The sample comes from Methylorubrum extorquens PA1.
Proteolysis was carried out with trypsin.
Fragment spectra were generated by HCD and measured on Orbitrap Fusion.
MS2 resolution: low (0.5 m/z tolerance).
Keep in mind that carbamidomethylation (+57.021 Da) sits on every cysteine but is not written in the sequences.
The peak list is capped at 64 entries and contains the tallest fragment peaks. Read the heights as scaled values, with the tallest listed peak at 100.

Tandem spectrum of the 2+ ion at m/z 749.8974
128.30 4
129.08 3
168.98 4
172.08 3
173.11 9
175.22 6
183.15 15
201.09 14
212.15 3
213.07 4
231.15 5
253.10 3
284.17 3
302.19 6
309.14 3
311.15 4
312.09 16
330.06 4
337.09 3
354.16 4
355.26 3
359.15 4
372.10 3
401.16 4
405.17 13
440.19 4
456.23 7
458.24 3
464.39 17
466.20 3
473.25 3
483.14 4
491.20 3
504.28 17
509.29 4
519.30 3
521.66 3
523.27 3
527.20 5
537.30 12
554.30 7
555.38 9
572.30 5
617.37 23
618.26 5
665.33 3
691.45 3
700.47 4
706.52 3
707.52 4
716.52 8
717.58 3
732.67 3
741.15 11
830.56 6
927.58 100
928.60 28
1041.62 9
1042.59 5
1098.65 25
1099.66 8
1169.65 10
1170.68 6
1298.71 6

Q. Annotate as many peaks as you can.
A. 173.11 (a2); 175.22 (y1); 183.15 (b2-H2O); 201.09 (b2); 302.19 (a3); 312.09 (b3-H2O); 330.06 (b3); 401.16 (b4); 405.17 (y3); 440.19 (b5-H2O); 458.24 (b5); 464.39 (y8++); 504.28 (y4); 554.30 (b6-H2O); 555.38 (b6-NH3); 572.30 (b6); 617.37 (y5); 618.26 (y5 M+1); 700.47 (y13++); 716.52 (y6); 717.58 (y6 M+1); 741.15 (prec-H2O++); 830.56 (y7); 927.58 (y8); 928.60 (y8 M+1); 1041.62 (y9); 1042.59 (y9 M+1); 1098.65 (y10); 1099.66 (y10 M+1); 1169.65 (y11); 1170.68 (y11 M+1); 1298.71 (y12)

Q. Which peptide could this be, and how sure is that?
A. VTEAGNPNVIVTER (confidence 99%)

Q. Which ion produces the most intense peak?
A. The signal at m/z 927.58 is annotated y8: the last 8 residues (PNVIVTER), charge 1+.

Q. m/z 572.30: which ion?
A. The peak at m/z 572.30 belongs to b6, i.e. the first 6 residues (VTEAGN), charge 1+.

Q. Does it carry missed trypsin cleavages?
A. No missed sites.

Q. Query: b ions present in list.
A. b2, b3, b4, b5 and b6.